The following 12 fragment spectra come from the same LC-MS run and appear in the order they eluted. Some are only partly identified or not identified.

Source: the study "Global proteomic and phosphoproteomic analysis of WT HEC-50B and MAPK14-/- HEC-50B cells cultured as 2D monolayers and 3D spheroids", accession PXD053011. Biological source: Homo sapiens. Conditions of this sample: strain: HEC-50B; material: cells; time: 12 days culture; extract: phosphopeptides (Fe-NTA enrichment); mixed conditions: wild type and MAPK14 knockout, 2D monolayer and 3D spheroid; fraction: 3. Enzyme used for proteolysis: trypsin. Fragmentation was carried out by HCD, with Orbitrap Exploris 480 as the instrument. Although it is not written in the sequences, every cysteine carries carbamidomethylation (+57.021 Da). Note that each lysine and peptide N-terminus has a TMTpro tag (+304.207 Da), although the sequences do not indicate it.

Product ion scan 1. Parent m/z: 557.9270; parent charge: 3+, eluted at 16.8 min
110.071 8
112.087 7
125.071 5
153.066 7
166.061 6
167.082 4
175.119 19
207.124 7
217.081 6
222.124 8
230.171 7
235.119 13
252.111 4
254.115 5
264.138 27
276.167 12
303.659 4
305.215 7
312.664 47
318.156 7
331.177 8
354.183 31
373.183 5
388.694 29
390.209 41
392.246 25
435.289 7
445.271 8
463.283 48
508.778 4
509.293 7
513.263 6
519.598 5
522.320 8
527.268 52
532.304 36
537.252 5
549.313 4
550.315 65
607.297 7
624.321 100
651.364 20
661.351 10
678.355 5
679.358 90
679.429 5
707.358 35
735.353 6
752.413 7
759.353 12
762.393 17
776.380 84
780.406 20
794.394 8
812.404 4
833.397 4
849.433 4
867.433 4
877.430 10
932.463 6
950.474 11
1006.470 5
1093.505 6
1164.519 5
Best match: SASETST(ph)PHNTR (confidence 99%)
Chemical formula: C58[13C]7H108N19[15N]2O28P; Share of listed intensity explained: 75%; Source protein: PDZ domain-containing protein 2 (PDZD2, O15018); Protein's organism: Homo sapiens
Annotation: 175.12 y(1); 276.17 y(2); 390.21 y(3); 527.27 y(4); 264.14 y(4)^2+; 624.32 y(5); 312.66 y(5)^2+; 392.25 b(1); 463.28 b(2); 550.32 b(3); 679.36 b(4); 780.41 b(5); 867.43 b(6); 373.18 y(3)-NH3; 607.30 y(5)-NH3; 303.66 y(5)-H2O^2+; 707.36 y(6)-H3PO4; 354.18 y(6)-H3PO4^2+; 794.39 y(7)-H3PO4; 445.27 b(2)-H2O; 532.30 b(3)-H2O; 661.35 b(4)-H2O; 762.39 b(5)-H2O; 849.43 b(6)-H2O; 950.47 b(7)-H3PO4; 435.29 a(2); 522.32 a(3); 651.36 a(4); 752.41 a(5); 207.12 int(PH-CO); 217.08 int(SE); 235.12 int(PH); 252.11 int(HN); 110.07 imm H; 112.09 imm R-NH3; 305.22 tag ion

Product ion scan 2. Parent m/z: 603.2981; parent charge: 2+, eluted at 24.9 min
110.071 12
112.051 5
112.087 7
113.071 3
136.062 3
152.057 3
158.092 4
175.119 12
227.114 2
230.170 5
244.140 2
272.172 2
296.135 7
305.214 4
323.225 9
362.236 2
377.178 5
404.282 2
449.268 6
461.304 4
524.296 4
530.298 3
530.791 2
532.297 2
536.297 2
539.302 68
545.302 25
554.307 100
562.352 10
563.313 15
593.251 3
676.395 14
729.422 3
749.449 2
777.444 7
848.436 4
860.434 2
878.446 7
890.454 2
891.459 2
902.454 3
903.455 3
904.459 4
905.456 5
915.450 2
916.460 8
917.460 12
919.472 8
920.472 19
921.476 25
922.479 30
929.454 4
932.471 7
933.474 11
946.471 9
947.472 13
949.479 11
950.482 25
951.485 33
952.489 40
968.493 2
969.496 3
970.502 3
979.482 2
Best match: GSLNTSS(ph)R (confidence 80%); alternatively GSLNTS(ph)SR (confidence 20%)
The site of the modification is ambiguous.
Source protein: Protein WWC2 (WWC2, Q6AWC2); Protein's organism: Homo sapiens
Annotation under the best match: 175.12 y(1); 362.24 b(1); 449.27 b(2); 562.35 b(3); 676.40 b(4); 777.44 b(5); 158.09 y(1)-NH3; 244.14 y(2)-H3PO4; 749.45 a(5); 554.31 precursor-H3PO4^2+; 112.09 imm R-NH3; 305.21 tag ion

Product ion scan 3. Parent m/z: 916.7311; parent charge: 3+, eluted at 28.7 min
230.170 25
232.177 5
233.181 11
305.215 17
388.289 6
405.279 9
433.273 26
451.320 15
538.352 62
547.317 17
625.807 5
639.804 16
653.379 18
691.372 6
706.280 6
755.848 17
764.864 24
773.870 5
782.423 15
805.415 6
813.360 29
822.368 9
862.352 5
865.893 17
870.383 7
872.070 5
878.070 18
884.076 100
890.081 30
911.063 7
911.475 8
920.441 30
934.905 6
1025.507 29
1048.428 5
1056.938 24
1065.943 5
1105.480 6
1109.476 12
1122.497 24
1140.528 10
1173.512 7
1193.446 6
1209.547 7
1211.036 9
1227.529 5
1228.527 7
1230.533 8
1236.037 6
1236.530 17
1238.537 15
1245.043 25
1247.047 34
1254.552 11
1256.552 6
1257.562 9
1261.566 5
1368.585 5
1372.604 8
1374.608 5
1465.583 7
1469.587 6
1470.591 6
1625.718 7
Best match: QNGSNDSDRYS(ph)DNEEDSK (confidence 99%)
Chemical formula: C94[13C]14H169N28[15N]4O49P; Share of listed intensity explained: 64%; Source protein: Lamina-associated polypeptide 2, isoforms beta/gamma (TMPO, P42167); Protein's organism: Homo sapiens
Annotation: 451.32 y(1); 538.35 y(2); 653.38 y(3); 782.42 y(4); 1025.51 y(6); 1140.53 y(7); 1470.59 y(9); 433.27 b(1); 547.32 b(2); 691.37 b(4); 805.42 b(5); 920.44 b(6); 1122.50 b(8); 639.80 b(9)^2+; 862.35 b(12)^2+; 1209.55 y(8)-H3PO4; 764.86 y(10)-H3PO4^2+; 865.89 y(12)-H3PO4^2+; 1109.48 y(17)-H3PO4^2+; 1105.48 b(8)-NH3; 1261.57 b(9)-NH3; 755.85 b(11)-H3PO4^2+; 1625.72 b(12)-H3PO4; 813.36 b(12)-H3PO4^2+; 870.38 b(13)-H3PO4^2+; 934.91 b(14)-H3PO4^2+; 1056.94 b(16)-H3PO4^2+; 405.28 a(1); 884.08 precursor-H3PO4^3+; 911.06 precursor-NH3^3+; 1374.61 precursor^2+; 305.22 tag ion

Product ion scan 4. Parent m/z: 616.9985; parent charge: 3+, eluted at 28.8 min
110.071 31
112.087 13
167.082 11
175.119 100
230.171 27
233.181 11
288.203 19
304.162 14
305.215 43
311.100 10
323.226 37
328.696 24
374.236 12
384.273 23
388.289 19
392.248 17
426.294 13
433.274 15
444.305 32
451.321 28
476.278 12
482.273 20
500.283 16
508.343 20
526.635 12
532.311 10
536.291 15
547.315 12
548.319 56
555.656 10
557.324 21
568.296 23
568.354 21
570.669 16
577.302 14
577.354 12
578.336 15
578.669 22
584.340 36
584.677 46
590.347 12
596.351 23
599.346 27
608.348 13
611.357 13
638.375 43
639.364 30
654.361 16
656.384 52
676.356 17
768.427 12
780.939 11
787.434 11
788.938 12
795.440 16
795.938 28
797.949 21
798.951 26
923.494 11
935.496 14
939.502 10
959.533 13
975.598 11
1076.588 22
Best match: SKS(ph)SDPDLRR (confidence 35%); alternatively SKSS(ph)DPDLRR (confidence 35%); alternatively S(ph)KSSDPDLRR (confidence 20%)
The site of the modification is ambiguous.
Source protein: Zinc finger C3H1 domain-containing protein (ZFC3H1, O60293); Protein's organism: Homo sapiens
Annotation under the best match: 175.12 y(1); 444.31 y(3); 656.38 y(5); 328.70 y(5)^2+; 392.25 b(1); 426.29 y(3)-H2O; 638.38 y(5)-H2O; 639.36 y(5)-NH3; 548.32 b(5)-H3PO4^2+; 654.36 b(7)-H3PO4^2+; 584.34 precursor-H3PO4^3+; 482.27 int(PDLR); 112.09 imm R-NH3; 305.22 tag ion; 584.68 precursor-H3PO4^3+ isotope

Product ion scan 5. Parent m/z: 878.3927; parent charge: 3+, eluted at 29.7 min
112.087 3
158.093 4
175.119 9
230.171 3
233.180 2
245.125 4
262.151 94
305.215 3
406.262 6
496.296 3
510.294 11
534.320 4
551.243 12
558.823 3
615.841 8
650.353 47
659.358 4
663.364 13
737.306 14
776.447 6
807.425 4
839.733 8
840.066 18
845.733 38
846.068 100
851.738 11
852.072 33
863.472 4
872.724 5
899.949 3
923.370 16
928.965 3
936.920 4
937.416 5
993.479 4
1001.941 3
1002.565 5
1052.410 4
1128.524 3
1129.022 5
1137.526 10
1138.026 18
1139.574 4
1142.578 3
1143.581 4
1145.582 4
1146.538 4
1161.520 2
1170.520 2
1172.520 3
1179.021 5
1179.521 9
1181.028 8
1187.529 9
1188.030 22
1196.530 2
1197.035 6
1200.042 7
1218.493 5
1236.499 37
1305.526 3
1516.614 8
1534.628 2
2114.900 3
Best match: TQEISRPNS(ph)PSEGEGESSDSR (confidence 99%)
Chemical formula: C95[13C]7H167N30[15N]2O47P; Share of listed intensity explained: 70%; Source protein: Arginine-glutamic acid dipeptide repeats protein (RERE, Q9P2R6); Protein's organism: Homo sapiens
Annotation: 175.12 y(1); 262.15 y(2); 551.24 y(5); 737.31 y(7); 923.37 y(9); 1052.41 y(10); 1236.50 y(12); 406.26 b(1); 534.32 b(2); 663.36 b(3); 776.45 b(4); 863.47 b(5); 510.29 b(6)^2+; 558.82 b(7)^2+; 615.84 b(8)^2+; 158.09 y(1)-NH3; 245.13 y(2)-NH3; 1218.49 y(12)-H2O; 1305.53 y(13)-H3PO4; 1516.61 y(15)-H3PO4; 936.92 y(18)-H3PO4^2+; 650.35 b(9)-H3PO4^2+; 899.95 b(14)-H3PO4^2+; 1137.53 b(19)-H3PO4^2+; 845.73 precursor-H3PO4^3+; 872.72 precursor-NH3^3+; 112.09 imm R-NH3; 305.22 tag ion; 846.07 precursor-H3PO4^3+ isotope; 937.42 y(18)-H3PO4^2+ isotope; 1138.03 b(19)-H3PO4^2+ isotope

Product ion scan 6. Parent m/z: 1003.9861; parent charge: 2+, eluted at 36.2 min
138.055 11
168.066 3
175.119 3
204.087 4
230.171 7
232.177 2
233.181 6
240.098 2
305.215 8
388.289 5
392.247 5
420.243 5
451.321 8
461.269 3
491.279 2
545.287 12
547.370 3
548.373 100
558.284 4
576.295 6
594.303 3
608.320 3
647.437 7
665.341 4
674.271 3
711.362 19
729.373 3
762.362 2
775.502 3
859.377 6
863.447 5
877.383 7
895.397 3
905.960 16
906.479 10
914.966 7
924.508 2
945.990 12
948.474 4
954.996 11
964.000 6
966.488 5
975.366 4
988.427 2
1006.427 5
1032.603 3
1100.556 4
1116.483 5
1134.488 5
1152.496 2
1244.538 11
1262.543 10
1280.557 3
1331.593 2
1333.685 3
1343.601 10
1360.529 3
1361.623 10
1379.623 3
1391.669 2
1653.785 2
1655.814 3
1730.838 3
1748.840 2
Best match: SS(ph)DGEDEQQVPK (confidence 95%)
Chemical formula: C68[13C]14H134N17[15N]4O34P; Share of listed intensity explained: 47%; Source protein: Nuclear factor interleukin-3-regulated protein (NFIL3, Q16649); Protein's organism: Homo sapiens
Annotation: 451.32 y(1); 548.37 y(2); 647.44 y(3); 775.50 y(4); 1032.60 y(6); 1333.69 y(9); 392.25 b(1); 674.27 b(3); 975.37 b(6); 1360.53 b(9); 461.27 b(2)-H3PO4; 576.30 b(3)-H3PO4; 762.36 b(5)-H3PO4; 877.38 b(6)-H3PO4; 1006.43 b(7)-H3PO4; 1134.49 b(8)-H3PO4; 1262.54 b(9)-H3PO4; 1361.62 b(10)-H3PO4; 955.00 precursor-H3PO4^2+; 305.22 tag ion

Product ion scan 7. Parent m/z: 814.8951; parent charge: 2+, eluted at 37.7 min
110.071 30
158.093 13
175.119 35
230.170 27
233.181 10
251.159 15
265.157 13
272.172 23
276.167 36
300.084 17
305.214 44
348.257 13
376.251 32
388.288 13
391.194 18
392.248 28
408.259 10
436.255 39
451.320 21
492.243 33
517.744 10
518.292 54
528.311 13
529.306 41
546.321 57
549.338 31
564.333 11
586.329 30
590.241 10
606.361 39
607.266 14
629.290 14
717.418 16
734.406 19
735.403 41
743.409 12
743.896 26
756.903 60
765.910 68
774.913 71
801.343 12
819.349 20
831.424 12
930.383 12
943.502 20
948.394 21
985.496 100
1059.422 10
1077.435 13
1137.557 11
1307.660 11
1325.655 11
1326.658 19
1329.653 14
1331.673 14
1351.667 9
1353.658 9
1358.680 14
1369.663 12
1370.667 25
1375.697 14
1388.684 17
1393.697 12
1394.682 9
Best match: ATS(ph)PGPTDLETR (confidence 95%)
Chemical formula: C59[13C]7H111N16[15N]2O27P; Share of listed intensity explained: 30%; Source protein: Centrosome-associated protein 350 (CEP350, Q5VT06); Protein's organism: Homo sapiens
Annotation: 175.12 y(1); 276.17 y(2); 518.29 y(4); 831.42 y(7); 985.50 y(9); 376.25 b(1); 158.09 y(1)-NH3; 546.32 b(3)-H3PO4; 348.26 a(1); 765.91 precursor-H3PO4^2+; 305.21 tag ion

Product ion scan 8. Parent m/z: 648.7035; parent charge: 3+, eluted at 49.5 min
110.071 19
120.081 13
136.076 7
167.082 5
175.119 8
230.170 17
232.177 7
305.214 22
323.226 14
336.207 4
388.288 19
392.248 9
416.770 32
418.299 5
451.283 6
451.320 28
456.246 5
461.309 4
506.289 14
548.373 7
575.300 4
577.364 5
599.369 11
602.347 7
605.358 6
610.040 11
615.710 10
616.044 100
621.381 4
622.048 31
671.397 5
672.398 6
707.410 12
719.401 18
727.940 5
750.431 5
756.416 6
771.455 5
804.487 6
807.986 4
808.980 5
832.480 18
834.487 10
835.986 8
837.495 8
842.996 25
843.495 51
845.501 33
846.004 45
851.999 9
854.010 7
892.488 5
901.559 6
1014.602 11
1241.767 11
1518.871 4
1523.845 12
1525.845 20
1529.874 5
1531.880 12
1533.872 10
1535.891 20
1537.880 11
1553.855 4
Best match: SNVGGLLS(ph)PQRK (confidence 99%)
Chemical formula: C69[13C]14H145N20[15N]4O26P; Share of listed intensity explained: 34%; Source protein: Protein phosphatase EYA3 (EYA3, Q99504); Protein's organism: Homo sapiens
Annotation: 451.32 y(1); 416.77 y(4)^2+; 392.25 b(1); 506.29 b(2); 605.36 b(3); 719.40 b(5); 832.48 b(6); 901.56 y(5)-H3PO4; 451.28 y(5)-H3PO4^2+; 1241.77 y(9)-H3PO4; 621.38 y(9)-H3PO4^2+; 727.94 y(11)-H3PO4^2+; 577.36 a(3); 804.49 a(6); 616.04 precursor-H3PO4^3+; 305.21 tag ion

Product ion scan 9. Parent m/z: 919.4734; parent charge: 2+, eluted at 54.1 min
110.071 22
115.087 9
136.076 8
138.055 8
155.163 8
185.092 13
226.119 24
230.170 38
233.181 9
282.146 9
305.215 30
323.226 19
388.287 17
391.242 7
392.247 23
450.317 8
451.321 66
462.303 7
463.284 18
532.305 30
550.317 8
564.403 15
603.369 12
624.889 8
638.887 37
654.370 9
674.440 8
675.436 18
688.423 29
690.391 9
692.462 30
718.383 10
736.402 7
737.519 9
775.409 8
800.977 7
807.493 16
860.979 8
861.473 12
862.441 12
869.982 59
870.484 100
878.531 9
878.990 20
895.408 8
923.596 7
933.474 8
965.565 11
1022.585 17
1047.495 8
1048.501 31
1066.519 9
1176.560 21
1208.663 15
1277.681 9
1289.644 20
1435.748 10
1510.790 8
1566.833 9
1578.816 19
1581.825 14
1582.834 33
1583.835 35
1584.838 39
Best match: SAS(ph)WGSADQLK (confidence 99%)
Chemical formula: C65[13C]14H127N16[15N]4O27P; Share of listed intensity explained: 44%; Source protein: Glucocorticoid-induced transcript 1 protein (GLCCI1, Q86VQ1); Protein's organism: Homo sapiens
Annotation: 451.32 y(1); 564.40 y(2); 692.46 y(3); 807.49 y(4); 878.53 y(5); 965.57 y(6); 1022.59 y(7); 1208.66 y(8); 392.25 b(1); 463.28 b(2); 675.44 y(3)-NH3; 1277.68 y(9)-H3PO4; 532.31 b(3)-H3PO4; 718.38 b(4)-H3PO4; 775.41 b(5)-H3PO4; 862.44 b(6)-H3PO4; 933.47 b(7)-H3PO4; 1048.50 b(8)-H3PO4; 1176.56 b(9)-H3PO4; 1289.64 b(10)-H3PO4; 870.48 precursor-H3PO4^2+; 305.22 tag ion

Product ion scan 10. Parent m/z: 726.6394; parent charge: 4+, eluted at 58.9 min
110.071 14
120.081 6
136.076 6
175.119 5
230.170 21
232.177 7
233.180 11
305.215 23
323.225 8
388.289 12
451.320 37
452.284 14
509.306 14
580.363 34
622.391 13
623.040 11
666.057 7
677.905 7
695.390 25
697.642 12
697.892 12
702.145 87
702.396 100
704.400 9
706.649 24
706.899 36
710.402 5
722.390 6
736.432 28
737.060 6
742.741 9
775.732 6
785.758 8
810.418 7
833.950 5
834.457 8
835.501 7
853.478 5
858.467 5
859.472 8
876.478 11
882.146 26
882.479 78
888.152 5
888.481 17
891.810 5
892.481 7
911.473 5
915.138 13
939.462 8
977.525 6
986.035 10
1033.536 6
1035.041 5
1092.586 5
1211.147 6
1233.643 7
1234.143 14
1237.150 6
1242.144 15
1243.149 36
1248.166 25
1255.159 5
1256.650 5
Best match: FGLNVSS(ph)ISRKSEDDEK (confidence 30%); alternatively FGLNVS(ph)SISRKSEDDEK (confidence 25%); alternatively FGLNVSSISRKS(ph)EDDEK (confidence 20%); alternatively FGLNVSSIS(ph)RKSEDDEK (confidence 20%)
The site of the modification is ambiguous.
Source protein: SAP domain-containing ribonucleoprotein (SARNP, P82979); Protein's organism: Homo sapiens
Annotation under the best match: 451.32 y(1); 580.36 y(2); 695.39 y(3); 810.42 y(4); 939.46 y(5); 452.28 b(1); 509.31 b(2); 622.39 b(3); 736.43 b(4); 835.50 b(5); 737.06 b(14)^3+; 986.04 y(12)-H3PO4^2+; 1092.59 y(14)-H3PO4^2+; 702.15 precursor-H3PO4^4+; 722.39 precursor-NH3^4+; 120.08 imm F; 305.22 tag ion; 702.40 precursor-H3PO4^4+ isotope

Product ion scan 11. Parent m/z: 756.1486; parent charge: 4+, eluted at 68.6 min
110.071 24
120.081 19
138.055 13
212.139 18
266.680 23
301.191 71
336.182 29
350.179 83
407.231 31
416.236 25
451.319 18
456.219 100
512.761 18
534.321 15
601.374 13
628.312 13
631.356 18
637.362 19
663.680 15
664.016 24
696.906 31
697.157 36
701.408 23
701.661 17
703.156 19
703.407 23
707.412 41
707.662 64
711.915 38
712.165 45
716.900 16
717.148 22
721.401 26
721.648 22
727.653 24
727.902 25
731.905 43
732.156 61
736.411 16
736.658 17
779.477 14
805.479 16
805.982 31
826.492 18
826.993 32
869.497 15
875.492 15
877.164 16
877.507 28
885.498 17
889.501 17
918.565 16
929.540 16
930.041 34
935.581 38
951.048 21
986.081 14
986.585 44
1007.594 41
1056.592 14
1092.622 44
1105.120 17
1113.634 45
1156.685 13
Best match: ARS(ph)PDLFTPLSRPPS(ph)PLSLPRPR (confidence 85%)
Chemical formula: C123[13C]7H216N36[15N]2O40P2; Share of listed intensity explained: 27%; Source protein: Pleckstrin homology domain-containing family A member 4 (PLEKHA4, Q9H4M7); Protein's organism: Homo sapiens
Annotation: 935.58 y(8); 266.68 b(2)^2+; 350.18 b(3)^2+; 456.22 b(5)^2+; 512.76 b(6)^2+; 826.49 y(15)-H3PO4^2+; 601.37 b(3)-H3PO4; 301.19 b(3)-H3PO4^2+; 407.23 b(5)-H3PO4^2+; 628.31 b(8)-NH3^2+; 736.41 b(11)-H3PO4^2+; 120.08 imm F; 826.99 y(15)-H3PO4^2+ isotope

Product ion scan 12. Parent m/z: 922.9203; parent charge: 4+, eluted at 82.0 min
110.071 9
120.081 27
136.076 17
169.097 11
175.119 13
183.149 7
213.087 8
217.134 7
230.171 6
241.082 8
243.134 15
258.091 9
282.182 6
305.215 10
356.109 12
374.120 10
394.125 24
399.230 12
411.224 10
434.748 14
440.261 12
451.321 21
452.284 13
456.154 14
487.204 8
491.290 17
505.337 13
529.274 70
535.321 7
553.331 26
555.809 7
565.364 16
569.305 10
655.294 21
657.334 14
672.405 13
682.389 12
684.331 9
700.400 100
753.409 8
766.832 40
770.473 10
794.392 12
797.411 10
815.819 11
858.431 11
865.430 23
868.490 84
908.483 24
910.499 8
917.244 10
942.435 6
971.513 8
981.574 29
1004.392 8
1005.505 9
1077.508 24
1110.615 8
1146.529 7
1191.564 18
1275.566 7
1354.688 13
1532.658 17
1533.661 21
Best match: FTFPALEEDVIYDDVPCES(ph)PDAHQPGAER (confidence 99%)
Chemical formula: C153[13C]7H236N37[15N]2O57PS; Share of listed intensity explained: 72%; Source protein: Rho guanine nucleotide exchange factor 10-like protein (ARHGEF10L, Q9HCE6); Protein's organism: Homo sapiens
Annotation: 175.12 y(1); 529.27 y(5); 657.33 y(6); 794.39 y(7); 865.43 y(8); 1077.51 y(10); 815.82 y(14)^2+; 452.28 b(1); 553.33 b(2); 700.40 b(3); 868.49 b(5); 981.57 b(6); 1110.62 b(7); 1354.69 b(9); 1146.53 y(11)-H3PO4; 1275.57 y(12)-H3PO4; 1532.66 y(14)-H3PO4; 766.83 y(14)-H3PO4^2+; 535.32 b(2)-H2O; 682.39 b(3)-H2O; 672.41 a(3); 169.10 int(PA); 213.09 int(PD); 243.13 int(LE); 258.09 int(PC); 282.18 int(PAL); 356.11 int(EED-H2O); 374.12 int(EED); 394.13 int(YDD); 411.22 int(PALE); 487.20 int(LEED); 655.29 int(PALEED); 110.07 imm H; 120.08 imm F; 136.08 imm Y; 305.22 tag ion; 1533.66 y(14)-H3PO4 isotope